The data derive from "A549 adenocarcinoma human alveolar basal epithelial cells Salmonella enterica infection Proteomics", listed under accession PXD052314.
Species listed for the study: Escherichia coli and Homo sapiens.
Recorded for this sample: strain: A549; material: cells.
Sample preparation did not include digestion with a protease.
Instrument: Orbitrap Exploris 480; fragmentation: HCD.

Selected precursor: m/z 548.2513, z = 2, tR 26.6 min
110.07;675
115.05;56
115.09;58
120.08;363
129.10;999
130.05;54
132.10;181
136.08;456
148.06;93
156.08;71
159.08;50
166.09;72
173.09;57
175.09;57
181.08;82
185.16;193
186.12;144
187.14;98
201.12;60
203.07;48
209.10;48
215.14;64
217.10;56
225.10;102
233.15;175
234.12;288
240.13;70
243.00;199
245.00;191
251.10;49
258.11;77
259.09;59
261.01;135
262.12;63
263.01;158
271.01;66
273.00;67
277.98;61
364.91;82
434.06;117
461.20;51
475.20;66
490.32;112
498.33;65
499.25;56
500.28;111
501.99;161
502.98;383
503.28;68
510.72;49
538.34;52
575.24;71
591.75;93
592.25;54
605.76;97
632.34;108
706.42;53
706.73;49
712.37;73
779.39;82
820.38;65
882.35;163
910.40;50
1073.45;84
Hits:
- GGSDFEKVQE (confidence 0.90)
Mods: none
Elemental formula: C46H70N12O19
Theoretical neutral mass: 1094.4880 Da
Intensity explained: 11%
Bond coverage: 5 of 9
Protein's organism: Homo sapiens
Residues whose order the peaks leave open: S3-D4, F5-E6, K7-V8
Fragment matches: y1 (148.06) | y4 (503.28) | y6 (779.39) | b2 (115.05) | b8 (820.38) | y1-18 (130.05) | y2-18 (258.11) | y2-17 (259.09) | Imm-F (120.08)